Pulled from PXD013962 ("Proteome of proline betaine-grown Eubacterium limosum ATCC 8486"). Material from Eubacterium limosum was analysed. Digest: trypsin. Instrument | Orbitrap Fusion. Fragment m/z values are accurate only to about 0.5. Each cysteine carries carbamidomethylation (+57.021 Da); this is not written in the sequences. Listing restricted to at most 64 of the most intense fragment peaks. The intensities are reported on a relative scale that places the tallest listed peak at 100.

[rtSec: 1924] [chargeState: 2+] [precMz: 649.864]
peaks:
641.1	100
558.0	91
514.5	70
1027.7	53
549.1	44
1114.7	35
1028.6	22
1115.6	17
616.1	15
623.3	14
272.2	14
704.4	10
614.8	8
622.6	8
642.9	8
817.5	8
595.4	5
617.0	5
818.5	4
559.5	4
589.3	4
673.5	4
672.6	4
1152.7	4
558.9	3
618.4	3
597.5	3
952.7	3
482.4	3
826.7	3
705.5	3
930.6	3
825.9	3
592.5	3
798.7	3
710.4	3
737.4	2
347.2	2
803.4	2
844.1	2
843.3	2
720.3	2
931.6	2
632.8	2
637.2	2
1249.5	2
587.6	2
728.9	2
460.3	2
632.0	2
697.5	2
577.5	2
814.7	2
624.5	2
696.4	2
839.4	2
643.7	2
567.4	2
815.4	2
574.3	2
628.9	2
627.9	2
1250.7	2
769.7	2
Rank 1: ALSPILDELAEK
Posterior probability: 0.99
Modified residues: none
Molecular formula: C58H99N13O20
Explained intensity: 79%
Cleavages seen: 10 of 11
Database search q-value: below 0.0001
Observed mass: 1297.713 Da
Residues the ladder does not order: A10-E11
Matched peaks: 272.2 -> b3; 347.2 -> y3; 460.3 -> y4; 482.4 -> b5; 514.5 -> y9^2; 549.1 -> y10-H2O^2; 558.0 -> y10^2; 589.3 -> y5; 595.4 -> b6; 614.8 -> y11^2; 641.1 -> precursor-H2O^2; 704.4 -> y6; 705.5 -> y6 13C; 710.4 -> b7; 817.5 -> y7; 818.5 -> y7 13C; 930.6 -> y8; 952.7 -> b9; 1027.7 -> y9; 1028.6 -> y9 13C; 1114.7 -> y10; 1115.6 -> y10 13C; 1152.7 -> b11